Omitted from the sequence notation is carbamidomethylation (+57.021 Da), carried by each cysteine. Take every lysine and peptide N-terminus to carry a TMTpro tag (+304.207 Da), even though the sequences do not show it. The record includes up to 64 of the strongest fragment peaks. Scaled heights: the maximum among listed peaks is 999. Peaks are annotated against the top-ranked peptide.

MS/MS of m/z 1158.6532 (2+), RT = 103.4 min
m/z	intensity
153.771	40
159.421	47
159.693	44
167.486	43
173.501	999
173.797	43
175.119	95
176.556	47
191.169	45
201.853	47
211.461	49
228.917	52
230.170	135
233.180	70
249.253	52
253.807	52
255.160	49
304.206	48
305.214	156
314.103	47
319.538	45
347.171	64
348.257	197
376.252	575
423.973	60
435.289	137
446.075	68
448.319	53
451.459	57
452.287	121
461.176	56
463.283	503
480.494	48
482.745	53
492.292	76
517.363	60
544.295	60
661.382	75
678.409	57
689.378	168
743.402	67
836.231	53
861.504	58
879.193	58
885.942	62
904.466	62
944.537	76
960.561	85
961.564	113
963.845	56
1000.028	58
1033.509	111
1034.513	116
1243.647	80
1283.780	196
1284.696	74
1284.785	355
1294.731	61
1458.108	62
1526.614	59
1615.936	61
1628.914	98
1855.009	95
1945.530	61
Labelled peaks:
mz,ion
175.119,y1
305.214,whole tag
347.171,int. QAF
348.257,a1
376.252,b1
435.289,a2
452.287,int. PLIQ
463.283,b2
492.292,y4
661.382,a4
689.378,b4
904.466,b6
960.561,y8
1033.509,b7
1034.513,b7+i
1243.647,b9
1283.780,y11
Match: ASPESQEPLIQLVQAFVR
Assignment confidence: very likely
Alternatives: none
Mods: only the fixed ones
Molecular formula: C98[13C]7H171N25[15N]2O31
Calculated monoisotopic mass: 2315.2810 Da
Matched intensity: 41%
From protein: Nucleoporin NUP188 (Nup188, F1LRC6)
Protein positions: 1733-1750

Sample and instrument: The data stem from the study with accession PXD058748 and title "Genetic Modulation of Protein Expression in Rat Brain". Species of origin: Rattus norvegicus. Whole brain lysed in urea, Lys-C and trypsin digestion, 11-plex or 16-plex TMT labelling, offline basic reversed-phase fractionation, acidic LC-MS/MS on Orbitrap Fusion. Sample details: material: whole brain. The digestion used trypsin. The fragmentation method was HCD, and the measurements were made on Orbitrap Fusion.